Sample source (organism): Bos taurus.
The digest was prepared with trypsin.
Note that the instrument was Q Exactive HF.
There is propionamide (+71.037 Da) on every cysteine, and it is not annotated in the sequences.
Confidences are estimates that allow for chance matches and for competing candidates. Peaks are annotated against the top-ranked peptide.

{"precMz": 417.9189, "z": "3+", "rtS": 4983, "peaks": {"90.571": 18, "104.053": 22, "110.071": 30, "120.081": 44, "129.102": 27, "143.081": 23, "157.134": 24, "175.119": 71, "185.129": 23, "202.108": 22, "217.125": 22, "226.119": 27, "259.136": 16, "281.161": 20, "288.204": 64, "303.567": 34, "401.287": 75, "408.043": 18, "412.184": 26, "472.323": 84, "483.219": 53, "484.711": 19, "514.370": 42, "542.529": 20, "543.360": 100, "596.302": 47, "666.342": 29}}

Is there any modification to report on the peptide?
Nope.

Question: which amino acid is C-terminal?
The residue is arginine (R).

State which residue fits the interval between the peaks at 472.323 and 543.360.
The step is 71.037; alanine (A) has residue mass 71.037 and matches it.

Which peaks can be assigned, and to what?
175.119 = y1 +R | 288.204 = y2 +L | 401.287 = y3 +L | 472.323 = y4 +A | 543.360 = y5 +A | 412.184 = b4 | 483.219 = b5 +A | 596.302 = b6 +L | 143.081 = int. AA | 157.134 = int. AL-CO | 185.129 = int. AL | 226.119 = int. PQ

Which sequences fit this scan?
DPQAALLAALLR (confidence 99%)

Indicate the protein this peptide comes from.
Histone deacetylase 10 (HDAC10, G5E5E4), residues 590 to 601.